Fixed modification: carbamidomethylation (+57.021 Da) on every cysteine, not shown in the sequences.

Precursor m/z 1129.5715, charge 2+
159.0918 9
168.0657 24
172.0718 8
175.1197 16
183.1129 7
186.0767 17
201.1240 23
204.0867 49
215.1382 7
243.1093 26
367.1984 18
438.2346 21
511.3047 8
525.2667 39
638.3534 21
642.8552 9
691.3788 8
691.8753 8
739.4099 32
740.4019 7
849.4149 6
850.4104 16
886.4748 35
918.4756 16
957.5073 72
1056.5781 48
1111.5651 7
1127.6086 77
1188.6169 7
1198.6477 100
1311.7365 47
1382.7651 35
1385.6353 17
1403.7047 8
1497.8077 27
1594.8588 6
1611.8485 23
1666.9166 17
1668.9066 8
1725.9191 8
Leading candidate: VTSSGTNNDALAAVAFTLSAGYK (high)
PTMs: none; Molecular formula: C98H156N26O35; Matched intensity: 69%; Backbone bonds with an ion: 15 of 22; From protein: MACPF domain-containing protein (DPMN_076564, A0A9D3YNB1); Position in protein: 102-124; Species: Dreissena polymorpha; Precursor neutral mass: 2257.128 Da; Order not fixed by the main ion series: V1-T2, S3-N7, G21-K23
Ions assigned: y3 at 367.1984, y4 at 438.2346, y5 at 525.2667, y6 at 638.3534, y7 at 739.4099, y8 at 886.4748, y9 at 957.5073, y10 at 1056.5781, y11 at 1127.6086, y12 at 1198.6477, y13 at 1311.7365, y14 at 1382.7651, y14++ at 691.8753, y15 at 1497.8077, y16 at 1611.8485, b2 at 201.1240, y15-H2O++ at 740.4019, b2-H2O at 183.1129, internal TL at 215.1382

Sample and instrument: Source species: Dreissena polymorpha. Proteolytic enzyme: trypsin. Measured on Q Exactive HF.